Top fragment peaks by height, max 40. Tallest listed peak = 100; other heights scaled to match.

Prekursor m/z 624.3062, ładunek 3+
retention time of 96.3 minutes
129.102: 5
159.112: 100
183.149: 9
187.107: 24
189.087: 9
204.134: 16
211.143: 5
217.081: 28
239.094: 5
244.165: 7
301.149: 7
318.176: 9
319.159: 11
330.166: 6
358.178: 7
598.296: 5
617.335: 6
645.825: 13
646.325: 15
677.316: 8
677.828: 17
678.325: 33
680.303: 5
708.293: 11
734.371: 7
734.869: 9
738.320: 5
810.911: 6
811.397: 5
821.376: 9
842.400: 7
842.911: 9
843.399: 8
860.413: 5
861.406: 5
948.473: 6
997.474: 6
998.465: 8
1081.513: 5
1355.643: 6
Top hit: SVSELPIM(ox)HQ(deam)DWLNGK 65%; SVSELPIM(ox)HQDWLN(deam)GK 30%
The doubt is over which residue is modified.
Matched peaks, assuming the first:
159.112  a2
678.325  y11^2
217.081  internal SE
187.107  b2
204.134  y2
646.325  y11-CH4SO^2
189.087  internal SE-CO
183.149  internal LP-CO
842.911  y14^2
734.869  y12^2
318.176  y3
998.465  y8
843.399  y7-H2O
301.149  y3-NH3
358.178  y6-NH3^2
330.166  internal SEL
1355.643  y11
617.335  y5
129.102  y1-H2O
861.406  y7
211.143  internal LP

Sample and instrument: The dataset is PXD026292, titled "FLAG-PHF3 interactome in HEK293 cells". Organism: Homo sapiens. Recorded for this sample: strain: HEK293T; material: cells (anti-FLAG immunoprecipitate); treatment: empty vector control; time: 48 h after transfection; extract: glycine eluate, trypsin digest. For digestion, trypsin was used. Acquisition details: instrument Q Exactive, fragmentation HCD.